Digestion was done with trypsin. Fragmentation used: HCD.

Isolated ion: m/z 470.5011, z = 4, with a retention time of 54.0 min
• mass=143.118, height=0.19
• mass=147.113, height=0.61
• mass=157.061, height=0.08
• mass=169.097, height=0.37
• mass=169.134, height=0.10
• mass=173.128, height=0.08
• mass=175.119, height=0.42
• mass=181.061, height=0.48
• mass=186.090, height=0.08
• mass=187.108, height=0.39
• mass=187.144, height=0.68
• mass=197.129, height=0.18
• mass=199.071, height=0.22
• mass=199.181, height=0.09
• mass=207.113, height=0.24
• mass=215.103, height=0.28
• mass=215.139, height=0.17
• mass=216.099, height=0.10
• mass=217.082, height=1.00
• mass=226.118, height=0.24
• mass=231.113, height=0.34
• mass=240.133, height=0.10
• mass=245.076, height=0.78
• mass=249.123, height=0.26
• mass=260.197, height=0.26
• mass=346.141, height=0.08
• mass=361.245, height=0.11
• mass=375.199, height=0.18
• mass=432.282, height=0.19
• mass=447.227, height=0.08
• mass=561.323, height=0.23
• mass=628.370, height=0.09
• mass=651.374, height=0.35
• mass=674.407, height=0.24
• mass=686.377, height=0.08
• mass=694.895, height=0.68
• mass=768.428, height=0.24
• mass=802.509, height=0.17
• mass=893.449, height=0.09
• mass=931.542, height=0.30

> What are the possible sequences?
VDEFSGANKEKLEATIK
Est. probability: 0.99

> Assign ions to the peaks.
147.113: y1
187.108: a2
215.103: b2
216.099: SGA internal
260.197: y2
361.245: y3
432.282: y4
561.323: y5
651.374: y12 2+
674.407: y6
686.377: y13-NH3 2+
694.895: y13 2+
768.428: y14 2+
802.509: y7
931.542: y8